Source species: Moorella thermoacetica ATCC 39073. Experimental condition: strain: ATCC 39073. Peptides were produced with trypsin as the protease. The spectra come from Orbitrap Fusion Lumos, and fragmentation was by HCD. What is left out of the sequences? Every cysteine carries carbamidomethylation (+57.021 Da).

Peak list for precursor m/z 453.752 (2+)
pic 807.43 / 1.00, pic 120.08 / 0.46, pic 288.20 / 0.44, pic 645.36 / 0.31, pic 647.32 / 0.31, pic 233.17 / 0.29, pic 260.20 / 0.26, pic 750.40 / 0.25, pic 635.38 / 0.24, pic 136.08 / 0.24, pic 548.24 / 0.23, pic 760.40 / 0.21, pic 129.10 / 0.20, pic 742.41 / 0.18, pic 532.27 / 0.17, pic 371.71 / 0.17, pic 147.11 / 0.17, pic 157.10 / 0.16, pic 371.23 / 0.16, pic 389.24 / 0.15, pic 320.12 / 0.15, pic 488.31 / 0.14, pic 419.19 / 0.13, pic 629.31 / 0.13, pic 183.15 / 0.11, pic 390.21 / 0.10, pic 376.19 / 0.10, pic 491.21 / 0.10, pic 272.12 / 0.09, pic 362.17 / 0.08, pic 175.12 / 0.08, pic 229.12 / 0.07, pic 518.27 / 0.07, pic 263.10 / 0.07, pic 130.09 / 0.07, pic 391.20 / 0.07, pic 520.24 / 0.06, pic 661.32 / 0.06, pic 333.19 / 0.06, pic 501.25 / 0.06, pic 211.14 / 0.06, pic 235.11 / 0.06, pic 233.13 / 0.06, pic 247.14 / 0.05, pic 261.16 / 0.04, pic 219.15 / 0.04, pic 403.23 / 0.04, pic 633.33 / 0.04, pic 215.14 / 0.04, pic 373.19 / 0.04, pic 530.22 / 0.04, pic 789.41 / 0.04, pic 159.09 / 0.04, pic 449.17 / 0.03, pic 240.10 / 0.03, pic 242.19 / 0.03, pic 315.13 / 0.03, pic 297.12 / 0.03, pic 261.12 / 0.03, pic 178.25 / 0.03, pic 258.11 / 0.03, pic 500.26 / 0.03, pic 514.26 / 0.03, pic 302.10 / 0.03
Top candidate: VGDFVEIK (prob. 0.99)
Mods: none; Molecular formula: C42H67N9O13; Calculated monoisotopic mass: 905.4858 Da; Intensity explained: 52%; Bond coverage: 7 of 7; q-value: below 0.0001
Annotation: imm. F (120.08) | a2+ (129.10) | y1-NH3+ (130.09) | y1+ (147.11) | b2+ (157.10) | FV-CO internal (219.15) | VE internal (229.12) | DF-CO internal (235.11) | y2-H2O+ (242.19) | FV internal (247.14) | y2+ (260.20) | DF internal (263.10) | b3+ (272.12) | GDF internal (320.12) | DFV internal (362.17) | y3-H2O+ (371.23) | FVE internal (376.19) | y3+ (389.24) | a4+ (391.20) | b4+ (419.19) | y4+ (488.31) | DFVE internal (491.21) | y5+ (635.38) | y6+ (750.40) | y7-H2O+ (789.41) | y7+ (807.43)
Probably co-isolated: YPLEDIR [z=2] - y1+ (175.12) | b2+ (261.12) | y2+ (288.20) | y3+ (403.23) | y4+ (532.27) | y5+ (645.36) | y6+ (742.41)